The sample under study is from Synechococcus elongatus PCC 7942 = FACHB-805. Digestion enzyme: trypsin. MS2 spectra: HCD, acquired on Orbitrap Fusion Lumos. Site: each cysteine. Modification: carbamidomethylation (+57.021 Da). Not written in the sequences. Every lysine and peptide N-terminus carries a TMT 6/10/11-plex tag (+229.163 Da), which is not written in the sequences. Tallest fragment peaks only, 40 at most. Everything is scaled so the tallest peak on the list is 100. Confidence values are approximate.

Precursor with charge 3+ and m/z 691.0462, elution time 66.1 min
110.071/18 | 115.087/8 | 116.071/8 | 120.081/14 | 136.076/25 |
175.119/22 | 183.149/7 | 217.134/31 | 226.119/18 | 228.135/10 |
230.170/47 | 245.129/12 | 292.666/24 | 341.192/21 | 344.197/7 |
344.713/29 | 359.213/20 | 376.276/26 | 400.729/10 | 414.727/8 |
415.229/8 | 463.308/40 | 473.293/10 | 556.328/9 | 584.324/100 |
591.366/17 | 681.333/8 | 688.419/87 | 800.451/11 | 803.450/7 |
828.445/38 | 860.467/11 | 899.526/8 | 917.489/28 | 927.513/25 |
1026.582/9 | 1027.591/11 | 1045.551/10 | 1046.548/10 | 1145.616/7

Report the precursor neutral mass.
Using (m/z − 1.00728) × 3, the mass is 2070.117 Da.

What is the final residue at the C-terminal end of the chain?
The residue is lysine (K).

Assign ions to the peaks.
- y(1) +K, 376.276
- y(2) +S, 463.308
- y(3) +Q, 591.366
- y(4) +P, 688.419
- y(4) 2+, 344.713
- y(5) +D, 803.450
- y(6) +G, 860.467
- y(7) +G, 917.489
- y(8) +Q, 1045.551
- b(1) +E, 359.213
- b(3) +PQ, 584.324
- b(5) +PF, 828.445
- b(6) +V, 927.513
- b(7) +V, 1026.582
- a(3), 556.328
- a(5), 800.451
- a(6), 899.526
- int PF-CO, 217.134
- int PQ, 226.119
- int VQ, 228.135
- int PF, 245.129
- int PFV, 344.197
- imm F, 120.081
- whole tag, 230.170
- b(7) iso1, 1027.591
- y(8) iso1, 1046.548

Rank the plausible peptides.
EPQPFVVQGGDPQSK
Assignment confidence: 0.99

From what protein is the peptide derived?
Peptidyl-prolyl cis-trans isomerase (Synpcc7942_0653, Q31QI4), residues 102 to 116.

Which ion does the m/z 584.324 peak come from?
The peak at m/z 584.324 is the ion b(3), which here means the first 3 residues (EPQ), charge 1+.

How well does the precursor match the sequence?
Error in ppm: +0.8 (calculated m/z 691.0457).

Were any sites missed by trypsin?
Missed cleavages: none.